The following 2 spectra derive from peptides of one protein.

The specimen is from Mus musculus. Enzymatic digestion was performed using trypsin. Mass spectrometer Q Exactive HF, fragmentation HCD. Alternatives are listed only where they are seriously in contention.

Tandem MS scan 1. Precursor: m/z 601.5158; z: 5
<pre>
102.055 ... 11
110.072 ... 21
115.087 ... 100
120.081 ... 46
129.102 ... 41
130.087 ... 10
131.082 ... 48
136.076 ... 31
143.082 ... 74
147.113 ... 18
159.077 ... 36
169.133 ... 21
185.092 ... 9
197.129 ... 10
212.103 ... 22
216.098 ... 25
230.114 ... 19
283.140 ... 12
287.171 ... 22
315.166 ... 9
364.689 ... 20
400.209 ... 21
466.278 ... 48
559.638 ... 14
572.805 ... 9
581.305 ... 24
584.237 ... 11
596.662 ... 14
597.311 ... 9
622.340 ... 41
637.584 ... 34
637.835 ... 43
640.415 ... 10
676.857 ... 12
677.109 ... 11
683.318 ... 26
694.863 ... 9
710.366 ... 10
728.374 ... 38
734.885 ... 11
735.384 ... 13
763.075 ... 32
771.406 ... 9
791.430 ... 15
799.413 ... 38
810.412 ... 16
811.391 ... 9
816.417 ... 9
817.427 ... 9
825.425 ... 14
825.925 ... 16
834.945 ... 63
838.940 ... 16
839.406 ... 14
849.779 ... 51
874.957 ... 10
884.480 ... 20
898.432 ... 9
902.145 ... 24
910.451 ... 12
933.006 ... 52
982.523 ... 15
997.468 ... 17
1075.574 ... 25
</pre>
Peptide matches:
* AASAGVPYHGEVPVSLARAQGSVAFDYRK 0.99
Assigned peaks: imm. E 102.06, imm. H 110.07, a2 115.09, imm. F 120.08, y1-H2O 129.10, y1-NH3 130.09, int(AS-CO) 131.08, imm. Y 136.08, b2 143.08, y1 147.11, int(AS) 159.08, int(VP-CO) 169.13, int(VP) 197.13, b3-H2O 212.10, int(SAG) 216.10, b3 230.11, b4-H2O 283.14, int(SAGV) 315.17, y5^2 364.69, y6^2 400.21, y3 466.28, y4 581.31, y17^3 622.34, int(PYHGEV) 683.32, y5-H2O 710.37, y5 728.37, y13^2 734.89, y13^2 isotope 735.38, y21^3 763.08, y14^2 791.43, y6 799.41, y22^3 817.43, y15^2 834.95, y23^3 849.78, y16^2 884.48, y17^2 933.01, y20^2 1075.57

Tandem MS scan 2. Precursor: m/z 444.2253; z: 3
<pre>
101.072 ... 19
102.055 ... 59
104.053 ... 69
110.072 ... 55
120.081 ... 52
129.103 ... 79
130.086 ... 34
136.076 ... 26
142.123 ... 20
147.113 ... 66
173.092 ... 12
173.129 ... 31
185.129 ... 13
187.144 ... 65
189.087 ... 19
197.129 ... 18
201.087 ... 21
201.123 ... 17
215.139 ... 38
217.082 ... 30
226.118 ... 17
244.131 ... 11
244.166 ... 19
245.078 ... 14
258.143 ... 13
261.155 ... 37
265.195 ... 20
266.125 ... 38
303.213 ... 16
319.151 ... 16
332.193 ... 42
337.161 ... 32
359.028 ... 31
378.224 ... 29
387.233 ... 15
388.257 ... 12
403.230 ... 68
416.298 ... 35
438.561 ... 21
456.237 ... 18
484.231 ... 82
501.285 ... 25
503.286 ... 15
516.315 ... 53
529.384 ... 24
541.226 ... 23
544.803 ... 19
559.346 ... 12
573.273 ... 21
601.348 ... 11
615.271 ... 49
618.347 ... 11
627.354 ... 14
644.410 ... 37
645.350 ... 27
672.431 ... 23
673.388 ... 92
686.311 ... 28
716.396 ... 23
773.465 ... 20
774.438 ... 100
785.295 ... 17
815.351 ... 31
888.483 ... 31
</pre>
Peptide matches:
* HQAFMAELAANK 0.99
Assigned peaks: imm. Q 101.07, imm. E 102.06, imm. M 104.05, imm. H 110.07, imm. F 120.08, y1-H2O 129.10, y1-NH3 130.09, y1 147.11, int(AE-CO) 173.09, int(LA) 185.13, int(AE) 201.09, y2-NH3 244.13, y2 261.16, b2 266.13, b3-H2O 319.15, y3 332.19, b3 337.16, y4 403.23, a4 456.24, b4 484.23, y5 516.32, b5 615.27, y6 645.35, b6 686.31, y7 716.40, b7 815.35
Likely interfering peptide: ITGLDLQK (2+, m/z 444.27): b2 215.14, y3 388.26, y4 503.29, y6 673.39, y7 774.44

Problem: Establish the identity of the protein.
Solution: Spectrin beta chain (Sptbn2, Q68FG2).